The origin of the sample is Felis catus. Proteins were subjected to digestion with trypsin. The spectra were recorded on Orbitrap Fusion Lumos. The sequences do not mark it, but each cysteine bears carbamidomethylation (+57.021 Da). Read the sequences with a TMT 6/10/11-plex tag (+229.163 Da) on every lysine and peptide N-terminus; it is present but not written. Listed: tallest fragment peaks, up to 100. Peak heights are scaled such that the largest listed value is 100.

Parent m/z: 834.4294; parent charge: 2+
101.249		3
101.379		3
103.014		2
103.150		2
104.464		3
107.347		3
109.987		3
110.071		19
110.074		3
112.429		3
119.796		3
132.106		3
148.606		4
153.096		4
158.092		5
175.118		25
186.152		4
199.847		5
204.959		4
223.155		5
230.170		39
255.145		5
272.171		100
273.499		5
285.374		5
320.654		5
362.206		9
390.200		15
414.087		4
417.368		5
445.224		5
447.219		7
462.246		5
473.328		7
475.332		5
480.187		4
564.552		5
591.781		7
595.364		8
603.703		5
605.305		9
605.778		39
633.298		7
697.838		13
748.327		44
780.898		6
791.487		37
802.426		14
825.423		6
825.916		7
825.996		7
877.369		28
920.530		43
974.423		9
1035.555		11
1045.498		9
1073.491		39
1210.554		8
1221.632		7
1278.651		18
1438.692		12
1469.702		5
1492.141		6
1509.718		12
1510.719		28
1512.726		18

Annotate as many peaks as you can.
175.118 (y(1)+ +R), 595.364 (y(5)+), 791.487 (y(7)+ +PV), 920.530 (y(8)+ +E), 1035.555 (y(9)+ +D), 1221.632 (y(10)+ +W), 1278.651 (y(11)+ +G), 390.200 (b(1)+ +C), 447.219 (b(2)+ +G), 633.298 (b(3)+ +W), 748.327 (b(4)+ +D), 877.369 (b(5)+ +E), 974.423 (b(6)+ +P), 1073.491 (b(7)+ +V), 1210.554 (b(8)+ +H), 605.778 (b(8)++), 697.838 (b(10)++ +IA), 158.092 (y(1)-NH3+), 362.206 (a(1)+), 605.305 (a(3)+), 1045.498 (a(7)+), 825.423 (prec-H2O++), 825.916 (prec-NH3++), 110.071 (H immonium), 230.170 (cleaved tag)

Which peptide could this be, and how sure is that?
CGWDEPVHIAVR [99%]

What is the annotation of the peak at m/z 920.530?
Assignment for m/z 920.530: y(8)+, i.e. the last 8 residues (EPVHIAVR), charge 1+.

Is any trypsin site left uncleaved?
No missed sites.